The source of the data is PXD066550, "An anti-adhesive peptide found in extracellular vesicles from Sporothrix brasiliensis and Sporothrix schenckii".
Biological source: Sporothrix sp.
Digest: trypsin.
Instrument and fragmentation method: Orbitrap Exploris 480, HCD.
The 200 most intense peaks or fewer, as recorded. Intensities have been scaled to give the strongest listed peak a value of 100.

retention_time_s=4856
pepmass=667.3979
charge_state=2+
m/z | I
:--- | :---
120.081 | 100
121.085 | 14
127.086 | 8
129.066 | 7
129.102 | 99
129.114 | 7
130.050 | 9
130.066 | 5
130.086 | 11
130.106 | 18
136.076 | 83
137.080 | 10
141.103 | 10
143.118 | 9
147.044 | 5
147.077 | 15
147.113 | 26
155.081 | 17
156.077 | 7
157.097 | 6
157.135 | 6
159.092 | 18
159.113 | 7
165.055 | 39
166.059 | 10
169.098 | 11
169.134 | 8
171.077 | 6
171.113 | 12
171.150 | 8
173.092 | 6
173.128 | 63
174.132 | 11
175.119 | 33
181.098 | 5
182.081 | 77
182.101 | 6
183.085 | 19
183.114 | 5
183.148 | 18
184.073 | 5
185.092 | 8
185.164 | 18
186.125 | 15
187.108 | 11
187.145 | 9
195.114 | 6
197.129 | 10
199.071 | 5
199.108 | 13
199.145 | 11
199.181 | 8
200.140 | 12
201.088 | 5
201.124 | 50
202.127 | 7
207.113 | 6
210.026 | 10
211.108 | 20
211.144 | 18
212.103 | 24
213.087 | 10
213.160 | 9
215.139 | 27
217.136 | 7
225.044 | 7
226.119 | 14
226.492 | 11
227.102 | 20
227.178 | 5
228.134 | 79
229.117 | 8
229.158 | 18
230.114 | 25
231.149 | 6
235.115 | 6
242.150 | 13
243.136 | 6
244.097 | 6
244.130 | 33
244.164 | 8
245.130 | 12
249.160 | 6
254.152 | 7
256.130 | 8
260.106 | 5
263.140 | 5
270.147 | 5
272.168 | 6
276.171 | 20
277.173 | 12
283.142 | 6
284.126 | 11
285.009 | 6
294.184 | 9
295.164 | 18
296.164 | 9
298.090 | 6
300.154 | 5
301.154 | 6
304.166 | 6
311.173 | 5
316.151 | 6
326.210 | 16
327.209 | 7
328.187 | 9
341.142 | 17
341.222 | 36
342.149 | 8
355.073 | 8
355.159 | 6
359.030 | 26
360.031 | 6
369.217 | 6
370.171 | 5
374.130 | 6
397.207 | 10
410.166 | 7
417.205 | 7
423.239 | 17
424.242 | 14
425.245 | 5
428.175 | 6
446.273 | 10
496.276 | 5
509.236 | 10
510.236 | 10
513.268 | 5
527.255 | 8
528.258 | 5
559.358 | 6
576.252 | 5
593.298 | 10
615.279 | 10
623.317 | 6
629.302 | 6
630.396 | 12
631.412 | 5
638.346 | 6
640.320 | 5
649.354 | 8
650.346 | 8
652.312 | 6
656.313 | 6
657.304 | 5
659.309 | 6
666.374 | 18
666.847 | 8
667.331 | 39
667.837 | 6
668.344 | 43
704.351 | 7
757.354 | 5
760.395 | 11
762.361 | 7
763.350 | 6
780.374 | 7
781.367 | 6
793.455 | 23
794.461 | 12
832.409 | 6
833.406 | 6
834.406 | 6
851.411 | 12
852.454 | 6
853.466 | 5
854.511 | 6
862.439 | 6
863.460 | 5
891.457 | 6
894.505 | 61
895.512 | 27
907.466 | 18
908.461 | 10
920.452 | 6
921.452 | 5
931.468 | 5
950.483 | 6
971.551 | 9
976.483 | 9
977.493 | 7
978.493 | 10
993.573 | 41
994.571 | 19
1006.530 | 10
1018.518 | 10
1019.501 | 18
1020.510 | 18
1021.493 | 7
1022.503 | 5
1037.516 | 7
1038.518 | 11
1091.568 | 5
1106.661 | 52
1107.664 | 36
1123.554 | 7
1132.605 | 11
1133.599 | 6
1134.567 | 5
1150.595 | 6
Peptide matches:
* VQLVTYAIGITR (confidence 99%)
Modified residues: none; Molecular formula: C61H104N16O17; Error: +3.5 ppm; Share of listed intensity explained: 23%; Cleavages seen: 9 of 11; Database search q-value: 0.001
Peak identities:
129.11 Imm-R
136.08 Imm-Y
137.08 Imm-Y iso1
175.12 y(1)
200.14 a(2)
211.11 b(2)-17
228.13 b(2)
242.15 int AIG
276.17 y(2)
341.22 b(3)
446.27 y(4)
559.36 y(5)
630.40 y(6)
793.46 y(7)
794.46 y(7) iso1
894.51 y(8)
895.51 y(8) iso1
993.57 y(9)
994.57 y(9) iso1
1106.66 y(10)
1107.66 y(10) iso1